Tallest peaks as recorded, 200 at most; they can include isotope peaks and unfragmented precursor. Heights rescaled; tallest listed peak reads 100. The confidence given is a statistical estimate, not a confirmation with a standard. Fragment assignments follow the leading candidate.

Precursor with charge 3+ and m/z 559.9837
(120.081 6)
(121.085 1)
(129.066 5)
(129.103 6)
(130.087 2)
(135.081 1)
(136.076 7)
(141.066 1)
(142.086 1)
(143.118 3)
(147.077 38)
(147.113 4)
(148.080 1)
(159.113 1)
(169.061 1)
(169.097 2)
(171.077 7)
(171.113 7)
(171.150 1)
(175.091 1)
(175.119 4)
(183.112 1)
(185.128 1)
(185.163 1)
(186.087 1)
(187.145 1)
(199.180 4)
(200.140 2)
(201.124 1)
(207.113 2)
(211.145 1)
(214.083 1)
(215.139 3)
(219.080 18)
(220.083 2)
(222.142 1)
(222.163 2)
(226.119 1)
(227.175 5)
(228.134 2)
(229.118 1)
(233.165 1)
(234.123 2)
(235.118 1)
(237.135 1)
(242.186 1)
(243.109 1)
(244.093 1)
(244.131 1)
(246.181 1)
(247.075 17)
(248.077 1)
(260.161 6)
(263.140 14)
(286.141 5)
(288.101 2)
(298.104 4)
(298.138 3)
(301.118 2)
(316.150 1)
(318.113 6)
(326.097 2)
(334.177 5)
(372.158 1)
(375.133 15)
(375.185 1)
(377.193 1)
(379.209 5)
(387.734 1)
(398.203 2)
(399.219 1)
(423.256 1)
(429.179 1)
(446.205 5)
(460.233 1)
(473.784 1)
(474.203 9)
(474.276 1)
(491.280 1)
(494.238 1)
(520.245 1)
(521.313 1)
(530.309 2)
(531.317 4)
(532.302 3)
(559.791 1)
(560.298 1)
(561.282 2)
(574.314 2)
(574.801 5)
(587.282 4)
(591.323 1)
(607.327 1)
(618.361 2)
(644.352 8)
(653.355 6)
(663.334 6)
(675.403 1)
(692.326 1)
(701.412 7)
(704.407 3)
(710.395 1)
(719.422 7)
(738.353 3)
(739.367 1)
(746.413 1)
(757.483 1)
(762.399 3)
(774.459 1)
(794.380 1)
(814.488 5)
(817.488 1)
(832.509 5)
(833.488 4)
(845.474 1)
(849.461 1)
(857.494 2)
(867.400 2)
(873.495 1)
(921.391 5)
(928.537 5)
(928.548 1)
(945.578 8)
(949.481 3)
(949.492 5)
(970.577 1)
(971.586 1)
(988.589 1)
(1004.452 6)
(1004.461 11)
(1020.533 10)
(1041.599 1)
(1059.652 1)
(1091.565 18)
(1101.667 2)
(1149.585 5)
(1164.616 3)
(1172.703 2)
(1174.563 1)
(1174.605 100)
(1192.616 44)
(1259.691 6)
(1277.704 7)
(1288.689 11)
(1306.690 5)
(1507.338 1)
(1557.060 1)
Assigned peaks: [(129.066, "y2-H2O"), (143.118, "internal IG-CO"), (147.077, "y2"), (148.080, "y2 13C"), (171.113, "internal IG"), (187.145, "internal TL-CO"), (199.180, "internal LL-CO"), (215.139, "internal TL"), (219.080, "a2"), (220.083, "a2 13C"), (226.119, "internal AAT-H2O"), (227.175, "internal LL"), (228.134, "internal AGV"), (235.118, "internal PH"), (242.186, "internal LK"), (244.131, "internal AAT"), (247.075, "b2"), (248.077, "b2 13C"), (260.161, "y3"), (318.113, "b3"), (375.133, "b4"), (377.193, "internal PHAA"), (398.203, "b8-NH3++"), (446.205, "a5"), (474.203, "b5"), (587.282, "b6"), (591.323, "internal PHAATL"), (644.352, "b13-H2O++"), (653.355, "b13++"), (949.492, "b9"), (1020.533, "b10"), (1091.565, "b11"), (1164.616, "a12"), (1174.605, "b12-H2O"), (1192.616, "b12"), (1288.689, "b13-NH3")]
Best hit: DMAGVLKPHAATLLIGA, firm
Modified residues: none | Mass error: +0.5 ppm | Share of listed intensity explained: 57% | Backbone bonds with an ion: 12 of 16 | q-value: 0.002 | Protein: Pyruvate carboxylase (SMACR_05967, A0A8S8ZUM7) | Position in protein: 714-730 | Organism: Sordaria macrospora | Specificity: one end was not made by the enzyme | Order not shown by the fragments: D1-M2, K7-H9, G16-A17

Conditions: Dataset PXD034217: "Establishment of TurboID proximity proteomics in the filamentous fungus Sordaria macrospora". The sample analysed here came from Sordaria macrospora. The study establishes TurboID-based proximity labeling (BioID) in the filamentous fungus Sordaria macrospora, using the STRIPAK complex interactor SCI1 as bait. Four biological replicates of a deletion strain complemented with SCI1-TurboID and four of a control strain expressing free TurboID were biotin-boosted, and biotinylated proteins were affinity-enriched and quantified label-free. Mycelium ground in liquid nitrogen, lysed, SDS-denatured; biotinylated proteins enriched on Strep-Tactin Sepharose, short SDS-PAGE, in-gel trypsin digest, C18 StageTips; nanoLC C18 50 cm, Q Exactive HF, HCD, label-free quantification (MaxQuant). Sample details: material: mycelium; medium: Sordaria Westergaard's medium with 50 nM biotin and 40 mg/L arginine; time: 4 days growth; treatment: biotin boost 10 µM, 30 min; extract: biotin affinity purification (Strep-Tactin). The peptides result from digestion with trypsin. Instrument of acquisition: Q Exactive HF. The software merged each recognised isotope cluster into one peak at charge 1.